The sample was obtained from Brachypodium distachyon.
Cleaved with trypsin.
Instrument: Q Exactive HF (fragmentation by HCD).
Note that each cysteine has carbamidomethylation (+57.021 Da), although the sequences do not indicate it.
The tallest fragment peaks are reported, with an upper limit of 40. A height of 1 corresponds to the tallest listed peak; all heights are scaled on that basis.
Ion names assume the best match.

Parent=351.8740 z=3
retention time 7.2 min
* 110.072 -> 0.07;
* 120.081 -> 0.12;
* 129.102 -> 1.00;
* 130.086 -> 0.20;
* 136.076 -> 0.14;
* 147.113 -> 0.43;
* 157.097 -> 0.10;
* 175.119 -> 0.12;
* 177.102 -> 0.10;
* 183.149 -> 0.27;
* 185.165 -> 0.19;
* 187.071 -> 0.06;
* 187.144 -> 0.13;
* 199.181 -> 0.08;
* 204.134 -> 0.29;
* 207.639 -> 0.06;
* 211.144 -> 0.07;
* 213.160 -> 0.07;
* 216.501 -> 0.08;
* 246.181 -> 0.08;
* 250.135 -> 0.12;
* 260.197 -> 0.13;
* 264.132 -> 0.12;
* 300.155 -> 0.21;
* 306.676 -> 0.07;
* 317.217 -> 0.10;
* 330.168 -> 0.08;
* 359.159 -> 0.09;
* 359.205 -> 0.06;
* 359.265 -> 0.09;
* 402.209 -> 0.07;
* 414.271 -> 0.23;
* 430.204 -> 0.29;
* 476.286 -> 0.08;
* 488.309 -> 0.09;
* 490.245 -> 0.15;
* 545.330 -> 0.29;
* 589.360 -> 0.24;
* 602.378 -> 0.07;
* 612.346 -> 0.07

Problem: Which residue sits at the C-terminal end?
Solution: Lysine, written K.

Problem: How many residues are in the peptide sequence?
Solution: Residue count: 10.

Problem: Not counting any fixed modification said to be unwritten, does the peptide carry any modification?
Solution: No, nothing to report.

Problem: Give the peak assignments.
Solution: 147.11 is y1 +K, 204.13 is y2 +G, 317.22 is y3 +I, 414.27 is y4 +P, 207.64 is y4²⁺, 430.20 is b4, 264.13 is b5²⁺ +P, 129.10 is y1-H2O, 130.09 is y1-NH3, 402.21 is a4

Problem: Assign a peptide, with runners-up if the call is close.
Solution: SDRAPIPIGK
Match probability: 99%

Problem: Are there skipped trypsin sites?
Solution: Yes: after R3 (1 in all).

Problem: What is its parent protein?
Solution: glutamate synthase (ferredoxin) (LOC100827937, I1GRK9), residues 935 to 944.

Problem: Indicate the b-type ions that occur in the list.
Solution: b4 and b5.